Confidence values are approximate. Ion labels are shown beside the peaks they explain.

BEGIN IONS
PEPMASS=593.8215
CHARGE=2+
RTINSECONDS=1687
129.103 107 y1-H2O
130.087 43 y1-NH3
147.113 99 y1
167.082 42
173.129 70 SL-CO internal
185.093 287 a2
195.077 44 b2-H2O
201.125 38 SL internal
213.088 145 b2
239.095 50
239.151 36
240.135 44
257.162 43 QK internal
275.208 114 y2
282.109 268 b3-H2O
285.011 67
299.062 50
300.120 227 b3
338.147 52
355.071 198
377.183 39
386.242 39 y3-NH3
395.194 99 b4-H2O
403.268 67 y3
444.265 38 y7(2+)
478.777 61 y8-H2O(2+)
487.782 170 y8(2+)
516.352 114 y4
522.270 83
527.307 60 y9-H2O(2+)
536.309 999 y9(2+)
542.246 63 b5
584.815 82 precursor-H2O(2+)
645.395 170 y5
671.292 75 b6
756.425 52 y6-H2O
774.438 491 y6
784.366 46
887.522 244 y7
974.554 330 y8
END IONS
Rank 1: DPSLEEIQKK [secure, 99%]
Modified residues: none
Mass error: +3.6 ppm
Share of listed intensity explained: 87%
Bond coverage: 9 of 9
Protein: Stathmin-4 (STMN4, Q9H169)
Position in protein: 88-97
Taxon: Homo sapiens
Order not shown by the fragments: none

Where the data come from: Biological source: Homo sapiens. Cleavage enzyme: trypsin. Ion dissociation was performed by HCD.